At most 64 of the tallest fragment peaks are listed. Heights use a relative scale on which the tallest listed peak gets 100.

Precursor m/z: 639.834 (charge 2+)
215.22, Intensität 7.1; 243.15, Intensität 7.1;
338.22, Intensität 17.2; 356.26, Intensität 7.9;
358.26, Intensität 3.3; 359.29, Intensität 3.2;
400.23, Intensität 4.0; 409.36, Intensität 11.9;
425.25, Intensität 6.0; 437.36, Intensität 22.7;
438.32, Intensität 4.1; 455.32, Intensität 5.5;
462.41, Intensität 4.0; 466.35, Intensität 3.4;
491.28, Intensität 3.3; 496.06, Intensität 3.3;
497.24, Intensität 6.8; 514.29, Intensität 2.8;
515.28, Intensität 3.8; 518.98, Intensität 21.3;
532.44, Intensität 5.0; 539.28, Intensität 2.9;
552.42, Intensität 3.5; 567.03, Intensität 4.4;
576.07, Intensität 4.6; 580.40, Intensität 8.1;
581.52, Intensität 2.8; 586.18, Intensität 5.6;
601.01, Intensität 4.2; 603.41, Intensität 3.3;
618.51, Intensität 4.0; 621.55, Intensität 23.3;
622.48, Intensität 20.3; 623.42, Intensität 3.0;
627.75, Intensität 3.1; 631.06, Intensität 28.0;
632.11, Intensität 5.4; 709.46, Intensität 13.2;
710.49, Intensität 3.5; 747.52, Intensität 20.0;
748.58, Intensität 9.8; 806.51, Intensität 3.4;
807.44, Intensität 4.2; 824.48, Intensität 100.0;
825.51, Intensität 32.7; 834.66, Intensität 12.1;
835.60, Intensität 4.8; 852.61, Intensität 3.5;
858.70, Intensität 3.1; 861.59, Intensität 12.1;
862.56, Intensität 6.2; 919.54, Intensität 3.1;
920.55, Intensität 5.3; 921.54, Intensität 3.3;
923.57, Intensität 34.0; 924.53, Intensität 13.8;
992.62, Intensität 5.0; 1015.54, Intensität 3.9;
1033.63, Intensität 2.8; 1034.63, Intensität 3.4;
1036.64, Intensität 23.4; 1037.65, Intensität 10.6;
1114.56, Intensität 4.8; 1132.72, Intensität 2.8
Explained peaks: 215.22 [a2], 243.15 [b2], 338.22 [b3-H2O], 356.26 [b3], 409.36 [y3], 437.36 [b4-H2O], 455.32 [b4], 462.41 [y8²⁺], 466.35 [y4], 518.98 [y9²⁺], 552.42 [b5-H2O], 580.40 [y5], 581.52 [y5 iso1], 631.06 [precursor-H2O²⁺], 709.46 [y6], 710.49 [y6 iso1], 806.51 [y7-H2O], 807.44 [y7-NH3], 824.48 [y7], 825.51 [y7 iso1], 923.57 [y8], 924.53 [y8 iso1], 1015.54 [b9-H2O], 1033.63 [b9], 1036.64 [y9], 1037.65 [y9 iso1], 1114.56 [b10-H2O]
First choice: EILVDENGYVK 99%
Molecular formula: C57H91N13O20 | Explained intensity: 64% | Bond coverage: 8 of 10 | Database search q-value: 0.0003 | Protein match: Glutamate synthase (aspB1, Q18C58) | Neutral mass: 1277.653 Da

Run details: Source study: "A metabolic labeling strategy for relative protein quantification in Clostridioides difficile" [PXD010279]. Derived from Clostridioides difficile 630. Sample conditions: strain: 630Δerm; material: cells; extract: cytosolic protein fraction; medium: brain heart infusion (BHI) complex medium; time: late exponential phase; internal standard: 15N-labelled cells grown on 15N-CDCM. Protease used: trypsin. The instrument in this experiment was LTQ Orbitrap Velos; ions were fragmented by CID. Fragment m/z values are accurate only to about 0.5.